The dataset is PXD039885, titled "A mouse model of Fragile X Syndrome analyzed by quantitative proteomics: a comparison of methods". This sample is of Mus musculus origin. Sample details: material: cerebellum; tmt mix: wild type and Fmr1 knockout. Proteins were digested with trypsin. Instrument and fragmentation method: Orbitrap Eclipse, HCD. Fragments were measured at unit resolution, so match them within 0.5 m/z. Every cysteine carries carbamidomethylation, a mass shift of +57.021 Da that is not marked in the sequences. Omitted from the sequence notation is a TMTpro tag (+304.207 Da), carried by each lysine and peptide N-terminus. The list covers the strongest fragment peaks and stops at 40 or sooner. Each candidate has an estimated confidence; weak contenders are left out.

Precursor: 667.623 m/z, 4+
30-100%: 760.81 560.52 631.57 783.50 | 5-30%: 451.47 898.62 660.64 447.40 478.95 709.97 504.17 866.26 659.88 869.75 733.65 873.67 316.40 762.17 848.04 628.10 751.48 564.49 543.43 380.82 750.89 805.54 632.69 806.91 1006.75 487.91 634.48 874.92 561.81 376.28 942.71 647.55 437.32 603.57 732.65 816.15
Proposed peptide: AALAEITEM(ox)VAQLHGTM(ox)IK, 99%
Mods: oxidation on M9 and oxidation on M17; Backbone bonds with an ion: 10 of 18; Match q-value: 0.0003; Protein: FERM, ARHGEF and pleckstrin domain-containing protein 1 (Farp1, F8VPU2); Protein positions: 718-736; Precursor neutral mass: 2666.463 Da; Residues the ladder does not order: E5-I6, T7-V10, A11-L13, G15-M17
Assigned peaks: y1 +K = 451.47, y2 +I = 564.49, y5 +GTM(ox) = 869.75, y6 +H = 1006.75, y6++ = 504.17, y9++ +AQL = 659.88, b1 +A = 376.28, b2 +A = 447.40, b3 +L = 560.52, b4 +A = 631.57, b6 +EI = 873.67, a4 = 603.57, a5 = 732.65, b4 isotope = 632.69